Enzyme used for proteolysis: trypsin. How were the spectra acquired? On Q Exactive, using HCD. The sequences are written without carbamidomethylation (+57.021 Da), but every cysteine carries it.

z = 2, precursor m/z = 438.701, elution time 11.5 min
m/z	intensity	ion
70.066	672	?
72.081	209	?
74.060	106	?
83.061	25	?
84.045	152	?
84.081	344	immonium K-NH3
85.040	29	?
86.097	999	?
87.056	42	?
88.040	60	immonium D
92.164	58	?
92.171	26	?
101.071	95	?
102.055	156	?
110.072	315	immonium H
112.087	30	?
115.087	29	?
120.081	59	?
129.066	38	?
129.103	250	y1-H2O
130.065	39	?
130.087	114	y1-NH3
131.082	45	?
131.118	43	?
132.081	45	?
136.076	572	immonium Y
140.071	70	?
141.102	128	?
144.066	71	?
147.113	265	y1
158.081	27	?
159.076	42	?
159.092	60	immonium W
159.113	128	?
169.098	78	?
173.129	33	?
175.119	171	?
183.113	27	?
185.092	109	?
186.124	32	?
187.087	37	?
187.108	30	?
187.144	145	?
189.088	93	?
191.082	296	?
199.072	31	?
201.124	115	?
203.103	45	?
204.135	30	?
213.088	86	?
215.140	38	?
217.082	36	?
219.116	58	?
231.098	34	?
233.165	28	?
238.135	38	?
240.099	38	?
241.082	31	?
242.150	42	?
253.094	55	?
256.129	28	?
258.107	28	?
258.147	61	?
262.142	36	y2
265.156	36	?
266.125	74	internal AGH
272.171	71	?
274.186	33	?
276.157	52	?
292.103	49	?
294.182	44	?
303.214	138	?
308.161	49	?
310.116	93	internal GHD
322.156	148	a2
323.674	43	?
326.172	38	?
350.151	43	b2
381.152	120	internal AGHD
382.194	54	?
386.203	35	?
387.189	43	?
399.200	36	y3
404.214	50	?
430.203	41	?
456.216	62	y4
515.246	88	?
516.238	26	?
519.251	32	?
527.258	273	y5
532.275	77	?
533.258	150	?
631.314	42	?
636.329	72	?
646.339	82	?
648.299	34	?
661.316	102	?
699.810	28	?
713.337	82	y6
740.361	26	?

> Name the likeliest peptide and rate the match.
#1 YWAGHDK (confidence 90%)

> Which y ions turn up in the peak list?
y1, y2, y3, y4, y5 and y6.

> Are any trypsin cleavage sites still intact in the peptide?
No.